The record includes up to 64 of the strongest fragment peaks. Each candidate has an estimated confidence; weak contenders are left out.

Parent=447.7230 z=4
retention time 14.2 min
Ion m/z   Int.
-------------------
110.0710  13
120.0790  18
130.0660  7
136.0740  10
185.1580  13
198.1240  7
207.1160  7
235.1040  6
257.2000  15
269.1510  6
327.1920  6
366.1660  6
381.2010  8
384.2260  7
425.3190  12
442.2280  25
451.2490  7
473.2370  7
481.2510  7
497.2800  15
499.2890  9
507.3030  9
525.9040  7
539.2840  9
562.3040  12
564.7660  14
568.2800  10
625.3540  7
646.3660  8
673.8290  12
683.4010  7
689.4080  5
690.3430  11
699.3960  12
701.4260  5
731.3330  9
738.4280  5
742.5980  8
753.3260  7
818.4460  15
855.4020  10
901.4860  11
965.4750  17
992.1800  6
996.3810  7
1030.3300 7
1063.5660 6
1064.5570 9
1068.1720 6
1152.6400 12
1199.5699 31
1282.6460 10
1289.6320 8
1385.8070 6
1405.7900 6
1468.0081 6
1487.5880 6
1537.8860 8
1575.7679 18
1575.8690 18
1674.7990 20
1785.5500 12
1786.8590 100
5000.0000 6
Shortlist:
1. IVNDFAYM[+15.9949]KKREEE (prob. 0.99)
Modifications: oxidation on M8 | Species: Homo sapiens | Precursor neutral mass: 1786.863 Da
Marked peaks:
120.0790,imm. F
136.0740,imm. Y
442.2280,b4
525.9040,y12 3+
564.7660,y8 2+
673.8290,y10 2+
690.3430,y5
731.3330,y11 2+
818.4460,y6
965.4750,y7
1199.5699,y9
1282.6460,y10-CH4SO
1674.7990,y13

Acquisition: The sample analysed here came from Homo sapiens. Sample details: run type: fraction series; strain: IHW09043; material: HLA-homozygous B lymphoblastoid cells; medium: RPMI with 15% fetal bovine serum and sodium pyruvate; extract: HLA-DQ-bound peptides (SPVL3 antibody affinity eluate); fraction: RP-HPLC fraction 19. No protease was used to prepare these peptides. Acquisition instrument: TripleTOF 5600.